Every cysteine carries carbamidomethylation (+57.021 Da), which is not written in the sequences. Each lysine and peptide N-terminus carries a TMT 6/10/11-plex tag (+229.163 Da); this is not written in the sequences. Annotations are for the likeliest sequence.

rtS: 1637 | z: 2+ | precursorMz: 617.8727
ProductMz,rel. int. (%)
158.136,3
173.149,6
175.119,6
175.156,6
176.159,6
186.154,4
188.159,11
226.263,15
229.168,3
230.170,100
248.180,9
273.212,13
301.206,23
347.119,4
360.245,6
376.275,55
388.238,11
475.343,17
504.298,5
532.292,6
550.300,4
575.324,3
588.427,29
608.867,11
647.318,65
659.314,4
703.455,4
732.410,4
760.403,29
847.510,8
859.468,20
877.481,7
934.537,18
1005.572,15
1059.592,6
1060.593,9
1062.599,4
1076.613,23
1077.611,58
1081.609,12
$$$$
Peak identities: 376.275 y1, 475.343 y2, 588.427 y3, 703.455 y4, 847.510 y6, 934.537 y7, 301.206 b1, 388.238 b2, 532.292 b4, 647.318 b5, 760.403 b6, 859.468 b7, 273.212 a1, 360.245 a2, 504.298 a4, 732.410 a6, 608.867 precursor-H2O++, 347.119 internal-SGSD, 230.170 intact tag
Shortlist:
#1 ASGSDIVK | 99%
Modified residues: only the fixed ones
Formula: C48[13C]8H97N11[15N]2O17
Theoretical neutral mass: 1233.7334 Da
Error: -2.1 ppm
Intensity explained: 67%
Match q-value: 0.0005
Precursor neutral mass: 1233.731 Da

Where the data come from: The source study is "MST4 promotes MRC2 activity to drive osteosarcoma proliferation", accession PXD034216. Source organism: Homo sapiens. Recorded for this sample: strain: SaOS-2; material: osteosarcoma cells; tmt mix: MST4 overexpression and empty vector control, three replicates each. Digestion protease: trypsin. The peptide ions were fragmented by HCD; the mass spectrometer was Orbitrap Fusion.